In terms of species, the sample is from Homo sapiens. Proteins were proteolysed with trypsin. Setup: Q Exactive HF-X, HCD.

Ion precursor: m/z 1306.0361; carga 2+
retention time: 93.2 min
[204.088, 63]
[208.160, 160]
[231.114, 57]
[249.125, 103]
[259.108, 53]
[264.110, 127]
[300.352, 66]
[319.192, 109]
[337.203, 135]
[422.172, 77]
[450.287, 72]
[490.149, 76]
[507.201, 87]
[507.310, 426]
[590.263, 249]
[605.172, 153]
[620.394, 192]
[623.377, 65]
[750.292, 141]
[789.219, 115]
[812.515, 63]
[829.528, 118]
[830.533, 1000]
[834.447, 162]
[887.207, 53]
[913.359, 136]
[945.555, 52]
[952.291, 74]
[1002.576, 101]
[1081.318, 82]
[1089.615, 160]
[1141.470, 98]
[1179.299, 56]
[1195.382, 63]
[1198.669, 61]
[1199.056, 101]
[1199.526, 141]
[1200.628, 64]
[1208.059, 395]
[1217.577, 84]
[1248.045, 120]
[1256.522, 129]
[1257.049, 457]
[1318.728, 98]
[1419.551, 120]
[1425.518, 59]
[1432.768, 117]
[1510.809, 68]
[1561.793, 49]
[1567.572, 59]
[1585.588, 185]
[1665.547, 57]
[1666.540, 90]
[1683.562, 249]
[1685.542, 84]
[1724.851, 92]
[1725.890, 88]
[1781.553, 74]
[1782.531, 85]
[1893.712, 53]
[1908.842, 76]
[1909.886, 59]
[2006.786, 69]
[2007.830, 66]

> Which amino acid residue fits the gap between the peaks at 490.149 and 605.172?
The spacing comes out at 115.023. That corresponds to aspartate (D), residue mass 115.027.

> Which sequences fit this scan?
HGS[Phospho]GADS[Phospho]DYENTQSGDPLLGLEGK[Label:2H(4)], probability 0.99

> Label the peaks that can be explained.
mz,ion
208.160,y2
264.110,b3-H3PO4
319.192,y3-H2O
337.203,y3
450.287,y4
490.149,b5
507.201,b6-H3PO4
507.310,y5
605.172,b6
620.394,y6
623.377,internal PLLGLE
789.219,b8-H3PO4
812.515,y8-H2O
830.533,y8
887.207,b8
945.555,y9
952.291,b9-H3PO4
1002.576,y10
1081.318,b10-H3PO4
1089.615,y11
1179.299,b10
1195.382,b11-H3PO4
1200.628,y12-NH3
1257.049,p-H3PO4++
1318.728,y13
1432.768,y14
1561.793,y15
1683.562,b16-H3PO4
1724.851,y16
1781.553,b16
1893.712,b18-H3PO4
2006.786,b19-H3PO4

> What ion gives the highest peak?
At m/z 830.533 the ion is y8, which denotes the last 8 residues (PLLGLEGK), charge 1+.

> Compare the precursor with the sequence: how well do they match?
By calculation the m/z is 1306.0304, which means an error of +4.4 ppm.